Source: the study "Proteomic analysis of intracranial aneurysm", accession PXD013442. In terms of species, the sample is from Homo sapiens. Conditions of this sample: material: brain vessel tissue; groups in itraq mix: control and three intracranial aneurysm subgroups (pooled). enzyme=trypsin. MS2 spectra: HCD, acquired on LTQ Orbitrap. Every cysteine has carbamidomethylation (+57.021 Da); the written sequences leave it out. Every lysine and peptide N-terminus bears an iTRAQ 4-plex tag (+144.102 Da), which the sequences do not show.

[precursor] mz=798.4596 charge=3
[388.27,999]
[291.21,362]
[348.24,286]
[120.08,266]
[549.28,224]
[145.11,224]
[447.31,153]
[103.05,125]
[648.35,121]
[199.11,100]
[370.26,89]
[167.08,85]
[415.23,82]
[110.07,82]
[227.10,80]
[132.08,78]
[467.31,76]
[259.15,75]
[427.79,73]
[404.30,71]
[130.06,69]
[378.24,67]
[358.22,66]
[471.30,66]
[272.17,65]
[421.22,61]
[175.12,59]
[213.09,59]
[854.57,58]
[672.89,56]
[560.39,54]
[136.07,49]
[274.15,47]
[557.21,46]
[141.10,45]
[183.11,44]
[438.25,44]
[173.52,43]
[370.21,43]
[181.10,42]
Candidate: NVLSLTNKGEVFNELVGK
Match probability: 0.90
Competing matches: none in contention
Theoretical neutral mass: 2392.3691 Da; Precursor error: -5.1 ppm; Share of listed intensity explained: 34%; Bond coverage: 8 of 17; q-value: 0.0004; Species: Homo sapiens; Neutral mass: 2392.357 Da
Fragment annotation: 120.08 immonium F; 145.11 intact tag; 259.15 b1; 291.21 y1; 348.24 y2; 358.22 b2; 447.31 y3; 471.30 b3; 560.39 y4; 672.89 b10²⁺